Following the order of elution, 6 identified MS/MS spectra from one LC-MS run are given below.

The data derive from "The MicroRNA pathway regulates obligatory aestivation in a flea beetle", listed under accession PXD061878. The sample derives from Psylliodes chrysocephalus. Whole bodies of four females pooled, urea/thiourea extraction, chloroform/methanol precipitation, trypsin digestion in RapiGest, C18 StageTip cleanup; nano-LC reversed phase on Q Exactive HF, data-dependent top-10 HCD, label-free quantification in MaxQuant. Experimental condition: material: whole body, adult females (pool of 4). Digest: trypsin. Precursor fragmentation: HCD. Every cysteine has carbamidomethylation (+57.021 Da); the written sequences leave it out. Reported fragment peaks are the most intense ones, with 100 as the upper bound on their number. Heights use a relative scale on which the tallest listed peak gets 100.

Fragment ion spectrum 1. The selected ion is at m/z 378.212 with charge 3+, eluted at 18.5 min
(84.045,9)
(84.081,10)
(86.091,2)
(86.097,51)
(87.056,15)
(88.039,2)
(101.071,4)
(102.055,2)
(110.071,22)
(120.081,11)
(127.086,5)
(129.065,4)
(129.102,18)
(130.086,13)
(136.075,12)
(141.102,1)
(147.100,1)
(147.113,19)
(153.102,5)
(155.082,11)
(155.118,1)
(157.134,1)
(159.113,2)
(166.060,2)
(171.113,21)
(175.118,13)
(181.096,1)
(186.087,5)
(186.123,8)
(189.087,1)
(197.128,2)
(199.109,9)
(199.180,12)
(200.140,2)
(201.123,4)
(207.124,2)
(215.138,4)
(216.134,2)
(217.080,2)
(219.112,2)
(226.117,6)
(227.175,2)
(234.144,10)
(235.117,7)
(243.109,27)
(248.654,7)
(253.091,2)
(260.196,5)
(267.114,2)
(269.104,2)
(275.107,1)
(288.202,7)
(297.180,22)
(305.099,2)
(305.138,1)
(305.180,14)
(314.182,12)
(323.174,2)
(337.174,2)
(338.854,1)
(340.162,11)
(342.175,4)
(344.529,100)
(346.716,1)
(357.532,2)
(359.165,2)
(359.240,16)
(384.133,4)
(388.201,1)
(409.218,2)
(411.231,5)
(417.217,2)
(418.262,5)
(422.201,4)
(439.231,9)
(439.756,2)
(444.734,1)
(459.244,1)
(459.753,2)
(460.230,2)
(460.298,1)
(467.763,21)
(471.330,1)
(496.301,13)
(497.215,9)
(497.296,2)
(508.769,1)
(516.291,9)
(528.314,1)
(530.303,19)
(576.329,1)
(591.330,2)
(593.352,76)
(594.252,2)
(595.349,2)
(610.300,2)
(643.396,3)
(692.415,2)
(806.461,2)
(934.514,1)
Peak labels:
86.10 → imm L/I
87.06 → imm N
110.07 → imm H
171.11 → a2
175.12 → y1
181.10 → b2-H2O
199.11 → b2
226.12 → int PGA
243.11 → int GAN
248.65 → y4 2+
288.20 → y2
297.18 → y5 2+
340.16 → int PGAN
342.18 → int GANV
344.53 → y10 3+
346.72 → y6 2+
359.24 → y3
439.23 → int PGANV
459.24 → y9-NH3 2+
467.76 → y9 2+
496.30 → y4
516.29 → y10 2+
576.33 → y5-NH3
593.35 → y5
692.42 → y6
806.46 → y7
934.51 → y9
Interpretation: TPGANVPHALR, 99%
Source protein: Elongation factor 1-beta (PSYICH_LOCUS2090, A0A9P0CE77); Protein positions: 44-54

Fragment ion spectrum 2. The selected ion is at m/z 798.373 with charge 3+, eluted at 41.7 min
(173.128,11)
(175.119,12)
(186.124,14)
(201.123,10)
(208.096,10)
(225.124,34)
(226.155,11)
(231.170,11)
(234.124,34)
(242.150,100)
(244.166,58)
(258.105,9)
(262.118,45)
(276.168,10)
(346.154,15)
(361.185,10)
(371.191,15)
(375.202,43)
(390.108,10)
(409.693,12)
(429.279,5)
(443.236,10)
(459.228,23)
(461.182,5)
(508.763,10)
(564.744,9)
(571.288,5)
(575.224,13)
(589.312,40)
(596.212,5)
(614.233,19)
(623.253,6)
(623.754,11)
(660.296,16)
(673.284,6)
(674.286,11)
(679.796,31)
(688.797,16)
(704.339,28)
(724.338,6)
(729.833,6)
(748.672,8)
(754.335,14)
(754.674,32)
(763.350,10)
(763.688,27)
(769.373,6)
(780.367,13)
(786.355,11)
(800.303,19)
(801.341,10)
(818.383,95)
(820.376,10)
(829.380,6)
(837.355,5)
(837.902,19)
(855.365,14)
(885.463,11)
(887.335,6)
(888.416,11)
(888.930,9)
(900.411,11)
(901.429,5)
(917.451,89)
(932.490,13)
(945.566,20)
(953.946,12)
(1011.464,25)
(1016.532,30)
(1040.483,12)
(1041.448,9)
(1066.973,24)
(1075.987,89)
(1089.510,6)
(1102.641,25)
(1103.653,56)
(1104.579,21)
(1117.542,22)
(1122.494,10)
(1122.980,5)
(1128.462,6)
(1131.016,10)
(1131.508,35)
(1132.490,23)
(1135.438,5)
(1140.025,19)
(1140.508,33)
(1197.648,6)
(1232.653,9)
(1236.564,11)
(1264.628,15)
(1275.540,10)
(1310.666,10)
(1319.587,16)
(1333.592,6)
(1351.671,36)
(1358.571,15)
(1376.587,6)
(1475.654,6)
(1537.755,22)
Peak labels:
225.12 → b2-NH3
226.16 → y2-H2O
242.15 → b2
244.17 → y2
346.15 → int CGK
371.19 → b3
429.28 → y4
461.18 → int DCGK
564.74 → b9 2+
589.31 → y5
679.80 → b11-H2O 2+
688.80 → b11 2+
704.34 → y6
729.83 → b12-NH3 2+
801.34 → y7-H2O
829.38 → y14-H2O 2+
837.36 → b7-H2O
855.37 → b7
888.93 → y15 2+
900.41 → y8-H2O
1041.45 → b8
1066.97 → b18-NH3 2+
1128.46 → b9
1131.51 → y19-H2O 2+
1140.51 → y19 2+
1275.54 → b10
1358.57 → b11-H2O
1376.59 → b11
1475.65 → b12
Interpretation: IQEDMTHWSFTVVDDCGKPK, 90%
Source protein: Heat shock protein 70 (PSYICH_LOCUS4921, A0A9P0GBN2); Protein positions: 83-102

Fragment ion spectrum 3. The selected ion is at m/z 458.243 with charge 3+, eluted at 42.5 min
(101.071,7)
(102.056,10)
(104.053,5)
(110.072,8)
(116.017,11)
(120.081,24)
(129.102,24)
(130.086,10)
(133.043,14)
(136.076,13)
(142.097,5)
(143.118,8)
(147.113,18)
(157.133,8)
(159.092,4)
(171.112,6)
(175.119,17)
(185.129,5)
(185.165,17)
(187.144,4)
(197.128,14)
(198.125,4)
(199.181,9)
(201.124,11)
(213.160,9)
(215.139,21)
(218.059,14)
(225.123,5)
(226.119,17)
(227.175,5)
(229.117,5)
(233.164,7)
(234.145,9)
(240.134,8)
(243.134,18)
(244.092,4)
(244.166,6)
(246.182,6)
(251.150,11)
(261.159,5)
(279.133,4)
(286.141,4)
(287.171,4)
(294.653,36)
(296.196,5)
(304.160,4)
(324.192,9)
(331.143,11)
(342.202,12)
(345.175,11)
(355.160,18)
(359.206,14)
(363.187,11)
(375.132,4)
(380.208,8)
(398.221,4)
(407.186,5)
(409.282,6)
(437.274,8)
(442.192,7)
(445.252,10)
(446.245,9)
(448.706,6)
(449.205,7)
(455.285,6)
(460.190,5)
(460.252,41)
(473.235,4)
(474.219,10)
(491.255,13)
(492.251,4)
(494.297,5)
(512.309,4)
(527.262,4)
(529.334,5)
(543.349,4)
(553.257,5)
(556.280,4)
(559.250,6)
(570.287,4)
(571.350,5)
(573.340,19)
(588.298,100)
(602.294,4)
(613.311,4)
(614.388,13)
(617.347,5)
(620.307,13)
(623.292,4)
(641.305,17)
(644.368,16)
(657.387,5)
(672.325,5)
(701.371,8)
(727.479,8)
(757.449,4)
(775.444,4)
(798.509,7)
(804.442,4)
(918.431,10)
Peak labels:
101.07 → imm Q
102.06 → a1
129.10 → y1-H2O
130.09 → y1-NH3
133.04 → imm C(cam)
147.11 → y1
215.14 → a2
225.12 → b2-H2O
234.15 → y2
243.13 → b2
286.14 → y5-NH3 2+
294.65 → y5 2+
324.19 → b3-H2O
331.14 → int IGC
342.20 → b3
345.18 → y3-H2O
355.16 → int PQE
363.19 → y3
437.27 → b4-H2O
442.19 → int PQES
455.29 → b4
473.24 → y4-H2O
474.22 → y4-NH3
494.30 → b5-H2O
512.31 → b5
570.29 → y5-H2O
588.30 → y5
918.43 → y8
Interpretation: ELVIGCLPQESK, 99%
Source protein: Uncharacterized protein (PSYICH_LOCUS2493, A0A9P0CHA6); Protein positions: 106-117

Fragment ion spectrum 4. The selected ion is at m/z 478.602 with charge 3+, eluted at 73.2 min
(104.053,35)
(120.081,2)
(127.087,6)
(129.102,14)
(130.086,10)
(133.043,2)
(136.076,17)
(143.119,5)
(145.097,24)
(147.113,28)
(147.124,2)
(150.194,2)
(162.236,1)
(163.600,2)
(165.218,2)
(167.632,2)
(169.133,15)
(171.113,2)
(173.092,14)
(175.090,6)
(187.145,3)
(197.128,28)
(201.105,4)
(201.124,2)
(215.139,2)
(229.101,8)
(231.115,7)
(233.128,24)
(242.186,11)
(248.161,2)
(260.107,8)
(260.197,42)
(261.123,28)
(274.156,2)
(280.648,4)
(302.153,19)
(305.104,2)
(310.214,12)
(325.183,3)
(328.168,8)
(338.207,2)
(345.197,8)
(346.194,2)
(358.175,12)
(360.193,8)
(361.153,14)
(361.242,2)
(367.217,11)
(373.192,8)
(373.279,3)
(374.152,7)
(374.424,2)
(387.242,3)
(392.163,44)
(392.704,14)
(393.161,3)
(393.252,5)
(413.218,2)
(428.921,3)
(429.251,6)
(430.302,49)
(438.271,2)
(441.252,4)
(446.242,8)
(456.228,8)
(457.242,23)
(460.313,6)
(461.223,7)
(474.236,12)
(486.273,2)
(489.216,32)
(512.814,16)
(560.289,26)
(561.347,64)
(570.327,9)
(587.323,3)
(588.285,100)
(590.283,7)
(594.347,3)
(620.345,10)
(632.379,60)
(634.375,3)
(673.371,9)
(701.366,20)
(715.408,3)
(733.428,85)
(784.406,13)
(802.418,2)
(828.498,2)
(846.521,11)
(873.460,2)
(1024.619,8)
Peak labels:
104.05 → imm M
129.10 → y1-H2O
130.09 → y1-NH3
136.08 → imm Y
143.12 → int GI-CO
145.10 → int TA-CO
147.11 → y1
169.13 → int PV-CO
171.11 → int GI
173.09 → int TA
187.15 → y3 2+
197.13 → int PV
201.11 → a2
215.14 → int IT
229.10 → b2
233.13 → int PY-CO
242.19 → y2-H2O
260.11 → int AMG
260.20 → y2
261.12 → int PY
302.15 → int MGI
310.21 → int PVI
358.18 → int PYP
360.19 → int YPV
361.15 → int TAMG
367.22 → y7 2+
373.19 → int AMGI
373.28 → y3
374.15 → b3-H2O
392.16 → b3
430.30 → y4
457.24 → int PYPV
461.22 → a4
489.22 → b4
512.81 → y10-H2O 2+
560.29 → a5
561.35 → y5
570.33 → int PYPVI
588.29 → b5
594.35 → y11-H2O 2+
632.38 → y6
673.37 → a6
701.37 → b6
715.41 → y7-H2O
733.43 → y7
784.41 → b7-H2O
802.42 → b7
828.50 → y8-H2O
846.52 → y8
873.46 → b8
1024.62 → y10-H2O
Interpretation: MPYPVITAMGILK, 99%
Source protein: fumarate hydratase (PSYICH_LOCUS5614, A0A9P0GC51); Protein positions: 79-91

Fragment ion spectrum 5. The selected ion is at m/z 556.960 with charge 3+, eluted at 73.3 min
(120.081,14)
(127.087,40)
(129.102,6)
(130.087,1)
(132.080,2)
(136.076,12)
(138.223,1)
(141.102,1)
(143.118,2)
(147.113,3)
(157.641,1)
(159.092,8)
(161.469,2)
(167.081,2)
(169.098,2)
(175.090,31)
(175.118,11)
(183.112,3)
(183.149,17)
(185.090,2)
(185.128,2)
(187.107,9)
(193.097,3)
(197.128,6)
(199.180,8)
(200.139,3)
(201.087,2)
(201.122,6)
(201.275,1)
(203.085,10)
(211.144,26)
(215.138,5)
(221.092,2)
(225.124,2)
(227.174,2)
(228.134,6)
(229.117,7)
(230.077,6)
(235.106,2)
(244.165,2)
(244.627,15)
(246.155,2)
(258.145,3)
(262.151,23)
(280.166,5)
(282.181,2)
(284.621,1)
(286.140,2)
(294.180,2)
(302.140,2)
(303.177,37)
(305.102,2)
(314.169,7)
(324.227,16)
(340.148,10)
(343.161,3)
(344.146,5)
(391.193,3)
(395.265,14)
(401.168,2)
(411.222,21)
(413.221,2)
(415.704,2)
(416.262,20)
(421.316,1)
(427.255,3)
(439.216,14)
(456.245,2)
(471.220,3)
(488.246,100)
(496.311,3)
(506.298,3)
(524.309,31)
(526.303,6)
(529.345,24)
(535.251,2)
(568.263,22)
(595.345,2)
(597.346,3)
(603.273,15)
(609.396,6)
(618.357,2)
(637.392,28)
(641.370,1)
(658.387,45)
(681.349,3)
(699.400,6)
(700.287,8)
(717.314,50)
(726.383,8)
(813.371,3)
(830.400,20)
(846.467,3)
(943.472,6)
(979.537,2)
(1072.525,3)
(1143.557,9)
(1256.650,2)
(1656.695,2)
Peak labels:
175.09 → a2
175.12 → y1
203.09 → b2
244.63 → y4 2+
262.15 → y2
302.14 → y5 2+
314.17 → int LAE
324.23 → int PLL
343.16 → int IND
391.19 → y3
395.27 → int PLLA
413.22 → b4
415.70 → y7 2+
427.26 → int LLAE
456.25 → int IIND
471.22 → y4-NH3
488.25 → y4
524.31 → int PLLAE
526.30 → b5
597.35 → b6
603.27 → y5
637.39 → int PLLAEI
700.29 → y6-NH3
717.31 → y6
726.38 → b7
813.37 → y7-NH3
830.40 → y7
1072.53 → y9
1143.56 → y10
1256.65 → y11
Interpretation: AMPLLAEIINDPESR, 99%
Source protein: Uncharacterized protein (PSYICH_LOCUS3710, A0A9P0CPN2); Protein positions: 926-940

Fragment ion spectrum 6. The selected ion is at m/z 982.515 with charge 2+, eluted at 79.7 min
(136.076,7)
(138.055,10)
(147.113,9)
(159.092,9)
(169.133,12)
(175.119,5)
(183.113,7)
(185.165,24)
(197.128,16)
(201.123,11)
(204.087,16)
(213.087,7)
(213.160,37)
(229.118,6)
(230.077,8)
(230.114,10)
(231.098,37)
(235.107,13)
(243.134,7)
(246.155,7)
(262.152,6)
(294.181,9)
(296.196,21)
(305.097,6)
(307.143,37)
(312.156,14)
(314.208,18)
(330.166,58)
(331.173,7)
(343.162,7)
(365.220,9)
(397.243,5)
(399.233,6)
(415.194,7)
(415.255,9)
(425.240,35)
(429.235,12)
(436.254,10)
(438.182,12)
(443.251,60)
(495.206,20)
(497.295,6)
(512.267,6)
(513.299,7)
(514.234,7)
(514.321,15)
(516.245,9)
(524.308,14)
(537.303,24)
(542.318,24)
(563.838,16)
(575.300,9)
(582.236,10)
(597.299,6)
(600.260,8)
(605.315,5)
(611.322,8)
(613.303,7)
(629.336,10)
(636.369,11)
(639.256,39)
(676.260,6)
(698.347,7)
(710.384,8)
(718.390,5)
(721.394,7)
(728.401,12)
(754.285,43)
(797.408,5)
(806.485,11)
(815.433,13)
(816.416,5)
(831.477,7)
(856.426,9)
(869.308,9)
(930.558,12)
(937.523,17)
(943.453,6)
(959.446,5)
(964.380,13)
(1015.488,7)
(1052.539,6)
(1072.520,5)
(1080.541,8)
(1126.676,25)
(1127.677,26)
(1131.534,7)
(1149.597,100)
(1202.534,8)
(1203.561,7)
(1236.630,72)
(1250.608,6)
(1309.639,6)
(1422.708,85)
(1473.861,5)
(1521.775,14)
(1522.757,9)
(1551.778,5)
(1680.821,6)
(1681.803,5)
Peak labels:
147.11 → y1
159.09 → imm W
183.11 → int VT-H2O
185.17 → a2
201.12 → int VT
213.09 → int PD
213.16 → b2
229.12 → int EV
231.10 → int TE
294.18 → y2
296.20 → b3-H2O
312.16 → int VTE-H2O
314.21 → b3
330.17 → int VTE
365.22 → y3
415.26 → a4
425.24 → b4-H2O
429.24 → int VTEV
436.25 → y4
443.25 → b4
514.23 → int PDMGL
514.32 → a5
516.25 → int TEVW
524.31 → b5-H2O
537.30 → y5
542.32 → b5
575.30 → y11 2+
613.30 → int PDMGLV
636.37 → y6
710.38 → b6-H2O
728.40 → b6
797.41 → b7-H2O
806.49 → y8
815.43 → b7
937.52 → y9
1052.54 → y10
1149.60 → y11
1236.63 → y12
1422.71 → y13
1521.78 → y14
Interpretation: LVTEVWSPDMGLVTAAFK, 99%
Source protein: long-chain-fatty-acid--CoA ligase (PSYICH_LOCUS6098, A0A9P0CQP0); Protein positions: 681-698